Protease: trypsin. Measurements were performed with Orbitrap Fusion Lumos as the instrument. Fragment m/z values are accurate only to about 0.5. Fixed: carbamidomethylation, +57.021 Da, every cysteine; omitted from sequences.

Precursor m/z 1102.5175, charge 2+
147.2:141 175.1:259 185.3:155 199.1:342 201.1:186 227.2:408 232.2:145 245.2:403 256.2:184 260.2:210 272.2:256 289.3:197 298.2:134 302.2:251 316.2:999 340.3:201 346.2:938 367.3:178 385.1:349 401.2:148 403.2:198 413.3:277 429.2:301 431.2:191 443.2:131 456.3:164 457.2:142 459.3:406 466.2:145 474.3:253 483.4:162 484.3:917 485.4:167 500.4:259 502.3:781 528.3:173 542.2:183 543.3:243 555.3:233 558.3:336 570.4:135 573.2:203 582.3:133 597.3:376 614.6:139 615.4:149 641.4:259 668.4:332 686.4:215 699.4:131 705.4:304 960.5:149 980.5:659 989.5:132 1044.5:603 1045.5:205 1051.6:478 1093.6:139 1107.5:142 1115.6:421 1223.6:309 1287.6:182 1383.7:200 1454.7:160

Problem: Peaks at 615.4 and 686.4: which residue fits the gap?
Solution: Spacing 71.0 -> alanine (A), residue mass 71.0.

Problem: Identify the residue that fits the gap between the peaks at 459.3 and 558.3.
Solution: Between the peaks lies a gap of 99.0, matching valine (V), for which the residue mass is 99.1.

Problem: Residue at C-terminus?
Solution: Arginine, R.

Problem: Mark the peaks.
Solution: {"y1": 175.1, "y2": 232.2, "y3-NH3": 272.2, "y3": 289.3, "b3": 302.2, "y4": 346.2, "a4": 403.2, "b4-H2O": 413.3, "b4": 431.2, "y5": 459.3, "a5": 474.3, "b5-H2O": 484.3, "b5-H2O isotope": 485.4, "b5": 502.3, "y6": 558.3, "b6-H2O": 597.3, "b6": 615.4, "b7-H2O": 668.4, "b7": 686.4, "y7": 705.4, "y10": 1044.5, "y10 isotope": 1045.5, "prec-H2O++": 1093.6, "y11": 1115.6, "y13": 1287.6}

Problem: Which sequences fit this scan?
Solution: SVDEAIAACGDAPEIM[+15.9949]VIGGGR [99%]